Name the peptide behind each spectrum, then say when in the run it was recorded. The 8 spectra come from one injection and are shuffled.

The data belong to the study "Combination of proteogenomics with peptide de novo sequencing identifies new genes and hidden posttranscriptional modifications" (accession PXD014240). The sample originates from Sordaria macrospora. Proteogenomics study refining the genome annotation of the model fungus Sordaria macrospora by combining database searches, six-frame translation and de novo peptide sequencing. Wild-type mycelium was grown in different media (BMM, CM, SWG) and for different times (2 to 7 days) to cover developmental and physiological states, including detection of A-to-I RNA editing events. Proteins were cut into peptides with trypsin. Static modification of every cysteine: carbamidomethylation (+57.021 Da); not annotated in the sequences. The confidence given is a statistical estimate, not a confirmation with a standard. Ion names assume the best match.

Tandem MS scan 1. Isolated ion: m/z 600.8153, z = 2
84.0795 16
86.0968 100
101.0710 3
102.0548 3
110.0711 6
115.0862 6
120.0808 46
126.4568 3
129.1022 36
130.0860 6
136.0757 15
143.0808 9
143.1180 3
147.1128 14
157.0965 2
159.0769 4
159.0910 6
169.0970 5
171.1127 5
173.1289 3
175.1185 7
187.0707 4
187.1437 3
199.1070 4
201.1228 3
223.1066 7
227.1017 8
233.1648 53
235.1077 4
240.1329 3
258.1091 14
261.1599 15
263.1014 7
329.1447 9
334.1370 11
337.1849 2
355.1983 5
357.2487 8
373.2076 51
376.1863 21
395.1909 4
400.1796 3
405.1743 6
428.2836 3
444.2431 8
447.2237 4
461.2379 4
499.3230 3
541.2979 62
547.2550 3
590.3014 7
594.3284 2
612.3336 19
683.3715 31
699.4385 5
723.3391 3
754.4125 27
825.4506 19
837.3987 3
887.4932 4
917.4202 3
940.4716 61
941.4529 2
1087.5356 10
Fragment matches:
147.1128,y1 +K
373.2076,y3 +PE
444.2431,y4 +A
541.2979,y5 +P
612.3336,y6 +A
683.3715,y7 +A
754.4125,y8 +A
825.4506,y9 +A
940.4716,y10 +D
1087.5356,y11 +F
261.1599,b2 +IF
376.1863,b3 +D
447.2237,b4 +A
129.1022,y1-H2O
130.0860,y1-NH3
355.1983,y3-H2O
594.3284,y6-H2O
233.1648,a2
115.0862,int(AA-CO)
143.0808,int(AA)
159.0769,int(DA-CO)
169.0970,int(AP)
187.0707,int(DA)
199.1070,int(PE-CO)
227.1017,int(PE)
235.1077,int(FD-CO)
240.1329,int(AAP)
258.1091,int(DAA)
263.1014,int(FD)
329.1447,int(DAAA)
334.1370,int(FDA)
337.1849,int(APAP)
395.1909,int(PAPE)
405.1743,int(FDAA)
84.0795,imm(K-NH3)
86.0968,imm(L/I)
102.0548,imm(E)
120.0808,imm(F)
Peptide call: IFDAAAAPAPEK
Posterior probability: 0.99
Other contenders: none found
Eluted at 33.1 min

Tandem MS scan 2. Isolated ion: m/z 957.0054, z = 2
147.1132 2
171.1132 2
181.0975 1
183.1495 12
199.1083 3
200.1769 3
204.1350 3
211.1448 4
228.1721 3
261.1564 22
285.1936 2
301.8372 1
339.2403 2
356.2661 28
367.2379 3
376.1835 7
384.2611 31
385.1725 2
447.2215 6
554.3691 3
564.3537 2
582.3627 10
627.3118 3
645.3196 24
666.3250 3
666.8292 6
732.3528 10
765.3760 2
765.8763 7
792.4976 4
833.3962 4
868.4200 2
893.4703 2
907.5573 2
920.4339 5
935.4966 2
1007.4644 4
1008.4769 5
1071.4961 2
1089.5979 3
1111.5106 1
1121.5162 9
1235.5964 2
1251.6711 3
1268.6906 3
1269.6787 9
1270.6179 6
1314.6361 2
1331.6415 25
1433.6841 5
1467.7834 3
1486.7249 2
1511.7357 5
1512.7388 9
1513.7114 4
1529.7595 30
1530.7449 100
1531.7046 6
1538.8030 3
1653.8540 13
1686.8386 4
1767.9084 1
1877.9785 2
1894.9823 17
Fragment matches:
147.1132,y1 +K
204.1350,y2 +G
261.1564,y3 +G
376.1835,y4 +N[Deamidated]
447.2215,y5 +A
645.3196,y7 +PT
732.3528,y8 +S
833.3962,y9 +T
920.4339,y10 +S
1007.4644,y11 +S
1121.5162,y12 +N
1331.6415,y14 +PI
666.3250,y14^2+
1529.7595,y16 +PT
765.3760,y16^2+
228.1721,b2 +KV
285.1936,b3 +G
384.2611,b4 +V
582.3627,b6 +PT
792.4976,b8 +PI
1268.6906,b13
627.3118,y7-H2O
1314.6361,y14-NH3
1511.7357,y16-H2O
1512.7388,y16-NH3
211.1448,b2-NH3
367.2379,b4-NH3
564.3537,b6-H2O
1251.6711,b13-NH3
200.1769,a2
356.2661,a4
554.3691,a6
171.1132,int(PT-CO)
181.0975,int(PT-H2O)
199.1083,int(PT)
385.1725,int(PTAN[Deamidated])
Peptide call: KVGVPTPINSSTSPTAN[Deamidated]GGK
Posterior probability: 0.99
Other contenders: none found
Eluted at 28.2 min

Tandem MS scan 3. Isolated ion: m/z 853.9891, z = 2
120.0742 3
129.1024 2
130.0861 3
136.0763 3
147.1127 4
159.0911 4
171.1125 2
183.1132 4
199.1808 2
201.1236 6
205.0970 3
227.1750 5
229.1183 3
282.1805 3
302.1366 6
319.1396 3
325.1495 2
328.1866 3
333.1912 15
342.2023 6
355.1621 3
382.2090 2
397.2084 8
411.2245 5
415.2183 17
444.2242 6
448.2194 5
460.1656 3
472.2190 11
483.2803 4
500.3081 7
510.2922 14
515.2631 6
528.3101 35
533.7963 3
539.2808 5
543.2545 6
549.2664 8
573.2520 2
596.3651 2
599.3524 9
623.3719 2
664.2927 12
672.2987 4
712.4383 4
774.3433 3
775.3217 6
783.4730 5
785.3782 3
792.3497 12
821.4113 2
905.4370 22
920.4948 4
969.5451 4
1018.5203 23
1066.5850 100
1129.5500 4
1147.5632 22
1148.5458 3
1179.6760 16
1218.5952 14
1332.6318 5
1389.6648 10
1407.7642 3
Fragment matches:
147.1127,y1 +K
599.3524,y6
712.4383,y7 +I
783.4730,y8 +A
969.5451,y10 +GE
1066.5850,y11 +P
533.7963,y11^2+
1407.7642,y14 +DIL
201.1236,b2 +LS
415.2183,b4 +VD
528.3101,b5 +I
1179.6760,b12
129.1024,y1-H2O
130.0861,y1-NH3
183.1132,b2-H2O
282.1805,b3-H2O
397.2084,b4-H2O
510.2922,b5-H2O
623.3719,b6-H2O
500.3081,a5
171.1125,int(AV)
199.1808,int(IL-CO)
227.1750,int(IL)
229.1183,int(DI)
302.1366,int(SVD)
328.1866,int(VDI)
342.2023,int(DIL)
355.1621,int(PGEA)
382.2090,int(PNAV)
539.2808,int(PGEAIA)
Peptide call: LSVDILPGEAIAPNAVK
Posterior probability: 0.99
Other contenders: none found
Eluted at 72.3 min

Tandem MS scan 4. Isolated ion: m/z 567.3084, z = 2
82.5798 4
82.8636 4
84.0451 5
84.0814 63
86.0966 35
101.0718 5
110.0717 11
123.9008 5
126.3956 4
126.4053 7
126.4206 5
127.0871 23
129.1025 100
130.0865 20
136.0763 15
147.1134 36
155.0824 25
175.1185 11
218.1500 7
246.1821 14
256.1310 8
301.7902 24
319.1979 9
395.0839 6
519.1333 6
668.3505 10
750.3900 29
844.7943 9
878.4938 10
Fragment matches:
147.1134,y1 +K
218.1500,y2 +A
319.1979,y3 +T
750.3900,y6 +FHF
878.4938,y7 +K
155.0824,b2 +GP
256.1310,b3 +T
668.3505,b6 +KFH
129.1025,y1-H2O
130.0865,y1-NH3
127.0871,a2
84.0814,imm(K-NH3)
110.0717,imm(H)
Peptide call: GPTKFHFTAK
Posterior probability: 0.99
Other contenders: none found
Eluted at 8.8 min

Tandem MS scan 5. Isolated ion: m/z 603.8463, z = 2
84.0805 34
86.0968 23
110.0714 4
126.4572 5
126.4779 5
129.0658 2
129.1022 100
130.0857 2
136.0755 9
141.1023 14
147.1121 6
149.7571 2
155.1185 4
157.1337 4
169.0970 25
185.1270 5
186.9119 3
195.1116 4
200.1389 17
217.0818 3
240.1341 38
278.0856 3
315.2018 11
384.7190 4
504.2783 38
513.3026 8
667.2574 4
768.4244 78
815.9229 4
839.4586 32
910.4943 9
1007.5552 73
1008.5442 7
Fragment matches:
147.1121,y1 +K
315.2018,y3 +PA
513.3026,y5 +PT
768.4244,y8 +PSA
384.7190,y8^2+
839.4586,y9 +A
910.4943,y10 +A
1007.5552,y11 +P
504.2783,y11^2+
200.1389,b2 +AK
129.1022,y1-H2O
130.0857,y1-NH3
141.1023,int(PA-CO)
169.0970,int(PA)
240.1341,int(PAA)
84.0805,imm(K-NH3)
Peptide call: AKPAAPSAPTPAK
Posterior probability: 0.99
Other contenders: none found
Eluted at 7.7 min

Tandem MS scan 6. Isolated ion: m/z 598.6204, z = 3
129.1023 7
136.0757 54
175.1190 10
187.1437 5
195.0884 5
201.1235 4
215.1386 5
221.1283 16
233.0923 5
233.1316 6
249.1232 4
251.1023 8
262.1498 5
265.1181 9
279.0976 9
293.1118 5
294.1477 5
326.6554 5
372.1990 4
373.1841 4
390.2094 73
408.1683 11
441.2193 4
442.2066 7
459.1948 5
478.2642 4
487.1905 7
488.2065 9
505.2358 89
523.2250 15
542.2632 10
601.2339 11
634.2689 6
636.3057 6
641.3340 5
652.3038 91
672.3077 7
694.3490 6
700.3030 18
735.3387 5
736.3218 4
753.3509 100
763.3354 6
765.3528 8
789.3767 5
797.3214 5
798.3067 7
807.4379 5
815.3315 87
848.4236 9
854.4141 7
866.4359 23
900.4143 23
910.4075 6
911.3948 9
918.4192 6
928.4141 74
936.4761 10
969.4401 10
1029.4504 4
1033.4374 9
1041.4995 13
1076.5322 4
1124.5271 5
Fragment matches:
175.1190,y1 +R
262.1498,y2 +S
390.2094,y3 +Q
505.2358,y4 +N[Deamidated]
652.3038,y5 +F
326.6554,y5^2+
753.3509,y6 +T
866.4359,y7 +L
293.1118,b2 +YE
487.1905,b4 +GH
601.2339,b5 +N
700.3030,b6 +V
815.3315,b7 +D
408.1683,b7^2+
928.4141,b8 +I
1041.4995,b9 +L
372.1990,y3-H2O
373.1841,y3-NH3
488.2065,y4-NH3
735.3387,y6-H2O
736.3218,y6-NH3
848.4236,y7-H2O
1076.5322,y9-H2O
797.3214,b7-H2O
798.3067,b7-NH3
910.4075,b8-H2O
911.3948,b8-NH3
1124.5271,b10-H2O
636.3057,b11-H2O^2+
265.1181,a2
459.1948,a4
672.3077,a6
900.4143,a8
187.1437,int(LT-CO)
195.0884,int(GH)
215.1386,int(LT)
221.1283,int(TF-CO)
249.1232,int(TF)
136.0757,imm(Y)
Peptide call: YEGHNVDILTFN[Deamidated]QSR
Posterior probability: 0.99
Other contenders: none found
Eluted at 47.9 min

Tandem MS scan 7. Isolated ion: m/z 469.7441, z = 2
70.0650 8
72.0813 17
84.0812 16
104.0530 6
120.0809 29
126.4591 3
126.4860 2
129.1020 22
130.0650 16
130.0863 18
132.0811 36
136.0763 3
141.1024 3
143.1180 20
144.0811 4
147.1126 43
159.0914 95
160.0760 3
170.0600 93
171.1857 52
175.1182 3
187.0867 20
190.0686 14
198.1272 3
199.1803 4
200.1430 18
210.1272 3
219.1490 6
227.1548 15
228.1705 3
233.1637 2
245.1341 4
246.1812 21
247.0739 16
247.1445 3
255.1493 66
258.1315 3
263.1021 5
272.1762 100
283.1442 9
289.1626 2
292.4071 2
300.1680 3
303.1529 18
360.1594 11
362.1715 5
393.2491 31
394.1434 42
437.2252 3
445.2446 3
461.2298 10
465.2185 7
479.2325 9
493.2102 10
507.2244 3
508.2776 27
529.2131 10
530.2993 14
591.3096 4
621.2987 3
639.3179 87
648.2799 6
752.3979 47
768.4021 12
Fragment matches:
147.1126,y1 +K
246.1812,y2 +V
393.2491,y3 +F
508.2776,y4 +D
639.3179,y5 +M
752.3979,y6 +I
300.1680,b2 +WI
129.1020,y1-H2O
130.0863,y1-NH3
228.1705,y2-H2O
621.2987,y5-H2O
272.1762,a2
461.2298,prec-NH3^2+
219.1490,int(FV-CO)
247.0739,int(MD)
247.1445,int(FV)
263.1021,int(DF)
360.1594,int(IMD)
362.1715,int(DFV)
394.1434,int(MDF)
493.2102,int(MDFV)
507.2244,int(IMDF)
72.0813,imm(V)
84.0812,imm(K-NH3)
104.0530,imm(M)
120.0809,imm(F)
159.0914,imm(W)
Peptide call: WIMDFVK
Posterior probability: 0.99
Other contenders: none found
Eluted at 65.9 min

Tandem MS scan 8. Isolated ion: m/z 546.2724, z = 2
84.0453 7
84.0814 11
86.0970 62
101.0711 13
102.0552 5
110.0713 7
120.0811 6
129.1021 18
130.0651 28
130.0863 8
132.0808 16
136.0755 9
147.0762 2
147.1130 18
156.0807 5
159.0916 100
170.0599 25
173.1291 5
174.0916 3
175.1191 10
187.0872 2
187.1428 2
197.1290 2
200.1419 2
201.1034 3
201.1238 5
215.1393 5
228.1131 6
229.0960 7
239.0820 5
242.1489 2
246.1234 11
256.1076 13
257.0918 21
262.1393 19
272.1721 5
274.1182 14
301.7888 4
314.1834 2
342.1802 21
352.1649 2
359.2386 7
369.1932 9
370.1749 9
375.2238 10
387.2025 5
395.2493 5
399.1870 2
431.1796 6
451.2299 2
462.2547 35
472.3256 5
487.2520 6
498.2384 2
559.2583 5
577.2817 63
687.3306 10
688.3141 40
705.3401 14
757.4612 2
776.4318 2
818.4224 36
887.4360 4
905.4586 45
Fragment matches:
147.1130,y1 +K
262.1393,y2 +D
375.2238,y3 +L
462.2547,y4 +S
577.2817,y5 +N[Deamidated]
705.3401,y6 +Q
818.4224,y7 +L
905.4586,y8 +S
274.1182,b2 +WS
387.2025,b3 +L
129.1021,y1-H2O
130.0863,y1-NH3
687.3306,y6-H2O
688.3141,y6-NH3
256.1076,b2-H2O
369.1932,b3-H2O
498.2384,b4-NH3
246.1234,a2
173.1291,int(SL-CO)
201.1238,int(SL)
242.1489,int(LQ)
431.1796,int(N[Deamidated]SLD)
84.0453,imm(Q-NH3)
84.0814,imm(K-NH3)
86.0970,imm(L/I)
101.0711,imm(Q)
159.0916,imm(W)
Peptide call: WSLQN[Deamidated]SLDK
Posterior probability: 0.99
Other contenders: none found
Eluted at 42.9 min